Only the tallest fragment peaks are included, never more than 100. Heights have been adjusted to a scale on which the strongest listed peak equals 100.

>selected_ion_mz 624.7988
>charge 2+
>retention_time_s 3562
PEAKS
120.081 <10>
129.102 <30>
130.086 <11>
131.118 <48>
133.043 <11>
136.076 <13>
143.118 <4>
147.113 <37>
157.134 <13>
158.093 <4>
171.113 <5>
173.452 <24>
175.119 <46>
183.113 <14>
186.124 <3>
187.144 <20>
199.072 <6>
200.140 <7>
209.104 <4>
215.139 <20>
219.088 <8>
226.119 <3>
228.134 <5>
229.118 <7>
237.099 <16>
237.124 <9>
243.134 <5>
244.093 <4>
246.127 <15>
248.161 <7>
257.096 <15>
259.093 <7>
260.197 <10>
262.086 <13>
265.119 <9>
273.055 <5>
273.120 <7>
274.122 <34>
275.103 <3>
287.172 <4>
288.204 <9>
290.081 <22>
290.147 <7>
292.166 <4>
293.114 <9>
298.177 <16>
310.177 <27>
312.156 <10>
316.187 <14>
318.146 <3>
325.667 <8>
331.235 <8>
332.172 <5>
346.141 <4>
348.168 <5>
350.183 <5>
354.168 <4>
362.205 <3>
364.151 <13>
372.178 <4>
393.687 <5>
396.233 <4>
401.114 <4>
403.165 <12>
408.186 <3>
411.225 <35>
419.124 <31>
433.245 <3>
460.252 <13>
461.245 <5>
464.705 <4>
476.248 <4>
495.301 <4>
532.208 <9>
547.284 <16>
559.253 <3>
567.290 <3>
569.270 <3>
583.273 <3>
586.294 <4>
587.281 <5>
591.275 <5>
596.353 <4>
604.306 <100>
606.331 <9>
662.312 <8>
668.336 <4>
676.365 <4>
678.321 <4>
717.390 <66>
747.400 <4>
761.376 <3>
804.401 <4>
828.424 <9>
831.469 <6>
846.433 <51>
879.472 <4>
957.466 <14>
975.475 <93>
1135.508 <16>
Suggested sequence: LC(+57.02)EELGSGIDR
Reliability: 0.99
Explained intensity: 52%
Bond coverage: 9 of 10
Protein's organism: Fusobacterium nucleatum
Measured neutral mass: 1247.583 Da
Peak labels: 133.04 [C(cam) immonium], 143.12 [internal LG-CO], 158.09 [y(1)-NH3], 171.11 [internal LG], 175.12 [y(1)], 215.14 [internal EL-CO], 229.12 [internal ID], 243.13 [internal EL], 246.13 [a(2)], 259.09 [internal EE], 262.09 [internal C(+57.02)E-CO], 273.12 [y(2)-NH3], 274.12 [b(2)], 290.08 [internal C(+57.02)E], 290.15 [y(2)], 354.17 [internal EEL-H2O], 372.18 [internal EEL], 401.11 [internal C(+57.02)EE-H2O], 403.17 [b(3)], 419.12 [internal C(+57.02)EE], 460.25 [y(4)], 532.21 [b(4)], 547.28 [y(5)], 559.25 [y(10)-H2O++], 586.29 [y(6)-H2O], 587.28 [y(6)-NH3], 604.31 [y(6)], 717.39 [y(7)], 828.42 [y(8)-H2O], 846.43 [y(8)], 957.47 [y(9)-H2O], 975.48 [y(9)], 1135.51 [y(10)]

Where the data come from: The sample was obtained from Fusobacterium nucleatum subsp. nucleatum ATCC 23726. Sample conditions: strain: ATCC 23726; material: cells; genome: NZ_CP028109.1. Enzyme used for proteolysis: trypsin. Peptides were fragmented with HCD and the spectra were recorded on Orbitrap Fusion.